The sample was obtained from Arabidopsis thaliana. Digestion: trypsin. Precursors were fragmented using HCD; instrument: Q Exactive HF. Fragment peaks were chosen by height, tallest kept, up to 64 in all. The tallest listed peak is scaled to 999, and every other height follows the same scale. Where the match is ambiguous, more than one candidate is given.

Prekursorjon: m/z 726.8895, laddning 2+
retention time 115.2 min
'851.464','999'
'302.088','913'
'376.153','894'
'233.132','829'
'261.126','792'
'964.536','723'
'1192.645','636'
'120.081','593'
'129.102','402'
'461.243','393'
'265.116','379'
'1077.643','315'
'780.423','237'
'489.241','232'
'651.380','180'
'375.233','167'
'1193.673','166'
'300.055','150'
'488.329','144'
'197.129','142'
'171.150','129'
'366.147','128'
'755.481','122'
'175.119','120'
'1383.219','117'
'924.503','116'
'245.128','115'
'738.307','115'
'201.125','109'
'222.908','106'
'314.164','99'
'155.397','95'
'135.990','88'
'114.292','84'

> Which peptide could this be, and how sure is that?
M(+15.99)LDILAEYLSLR, near certain, 99%

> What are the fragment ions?
y1+ = 175.119 | y3+ = 375.233 | y5+ = 651.380 | y6+ = 780.423 | y7+ = 851.464 | y8+ = 964.536 | y9+ = 1077.643 | y10+ = 1192.645 | b2+ = 261.126 | b3+ = 376.153 | b4+ = 489.241 | b2-CH4SO+ = 197.129 | a2+ = 233.132 | a4+ = 461.243 | internal-LS = 201.125

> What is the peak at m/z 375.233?
The identity of the m/z 375.233 peak is y3+: the last 3 residues (SLR), charge 1+.

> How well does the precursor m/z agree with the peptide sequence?
Theoretical m/z 726.8920; mass error -3.4 ppm.

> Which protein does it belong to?
Protein CHROMATIN REMODELING 5 (CHR5, F4IV99), residues 967 to 978 (shared; other genes: 4).